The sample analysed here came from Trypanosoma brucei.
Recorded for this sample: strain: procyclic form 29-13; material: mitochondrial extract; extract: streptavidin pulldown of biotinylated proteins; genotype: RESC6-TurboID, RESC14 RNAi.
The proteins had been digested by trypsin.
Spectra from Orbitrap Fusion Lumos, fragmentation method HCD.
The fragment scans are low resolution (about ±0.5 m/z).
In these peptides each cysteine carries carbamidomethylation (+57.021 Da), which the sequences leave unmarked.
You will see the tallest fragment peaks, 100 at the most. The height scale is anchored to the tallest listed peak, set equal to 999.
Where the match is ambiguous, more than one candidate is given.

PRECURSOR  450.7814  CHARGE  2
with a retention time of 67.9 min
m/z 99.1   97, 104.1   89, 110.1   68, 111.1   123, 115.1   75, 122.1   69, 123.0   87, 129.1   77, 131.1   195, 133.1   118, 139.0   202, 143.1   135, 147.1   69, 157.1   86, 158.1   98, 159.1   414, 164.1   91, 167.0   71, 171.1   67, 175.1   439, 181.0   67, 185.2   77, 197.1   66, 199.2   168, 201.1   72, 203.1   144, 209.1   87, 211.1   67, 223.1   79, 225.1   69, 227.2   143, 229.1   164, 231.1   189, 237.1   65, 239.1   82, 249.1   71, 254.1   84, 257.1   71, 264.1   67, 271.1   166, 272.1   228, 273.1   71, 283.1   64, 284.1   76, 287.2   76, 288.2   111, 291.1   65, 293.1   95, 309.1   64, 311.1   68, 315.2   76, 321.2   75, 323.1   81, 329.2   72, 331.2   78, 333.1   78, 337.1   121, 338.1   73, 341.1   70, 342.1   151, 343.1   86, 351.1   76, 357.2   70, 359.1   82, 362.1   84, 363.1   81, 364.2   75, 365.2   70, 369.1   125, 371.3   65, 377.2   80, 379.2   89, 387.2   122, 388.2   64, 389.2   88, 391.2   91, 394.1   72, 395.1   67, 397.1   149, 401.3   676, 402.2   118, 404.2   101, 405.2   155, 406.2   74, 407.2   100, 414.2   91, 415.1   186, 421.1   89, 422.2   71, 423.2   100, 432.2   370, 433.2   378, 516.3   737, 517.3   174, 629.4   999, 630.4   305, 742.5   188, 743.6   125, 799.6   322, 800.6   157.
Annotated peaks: 629.4 -> y5, 516.3 -> y4, 401.3 -> y3, 175.1 -> y1, 159.1 -> b2, 799.6 -> y7, 630.4 -> y5 13C, 272.1 -> b3, 131.1 -> a2, 742.5 -> y6, 517.3 -> y4 13C, 800.6 -> y7 13C, 402.2 -> y3 13C, 288.2 -> y2, 158.1 -> y1-NH3, 157.1 -> y1-H2O, 254.1 -> b3-H2O, 315.2 -> y5 2+
Proposed sequence: TGLLDLLR
Estimated confidence: 99%
Close rivals: none
Elemental formula: C40H73N11O12 | Error: +4.7 ppm | Cleavages seen: 7 of 7 | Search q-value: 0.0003 | Order not fixed by the main ion series: none